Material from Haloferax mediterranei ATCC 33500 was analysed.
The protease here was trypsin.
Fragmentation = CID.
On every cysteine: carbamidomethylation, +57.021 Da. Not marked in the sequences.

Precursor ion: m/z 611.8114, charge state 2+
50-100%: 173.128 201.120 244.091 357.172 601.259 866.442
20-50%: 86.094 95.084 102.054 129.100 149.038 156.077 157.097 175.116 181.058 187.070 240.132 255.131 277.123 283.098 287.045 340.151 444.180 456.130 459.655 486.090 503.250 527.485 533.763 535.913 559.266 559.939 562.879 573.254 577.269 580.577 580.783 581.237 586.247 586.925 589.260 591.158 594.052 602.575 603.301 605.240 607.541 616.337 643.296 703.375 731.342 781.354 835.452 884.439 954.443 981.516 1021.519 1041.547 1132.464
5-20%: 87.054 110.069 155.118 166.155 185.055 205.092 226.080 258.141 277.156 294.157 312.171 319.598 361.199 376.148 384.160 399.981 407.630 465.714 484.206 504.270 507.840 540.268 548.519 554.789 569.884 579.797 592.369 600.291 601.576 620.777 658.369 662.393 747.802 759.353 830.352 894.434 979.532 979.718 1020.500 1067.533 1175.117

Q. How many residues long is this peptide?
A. 10 residues long.

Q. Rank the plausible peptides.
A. NEIYSLVNDR
Estimated probability: 99%

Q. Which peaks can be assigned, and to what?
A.
ion	m/z
y1	175.116
y4	503.250
y5	616.337
y6	703.375
y7	866.442
y8	979.532
y9++	554.789
b2	244.091
b3	357.172
b2-H2O	226.080
b3-NH3	340.151
b5-H2O	589.260
a1	87.054
p-NH3++	603.301
immonium L/I	86.094
immonium E	102.054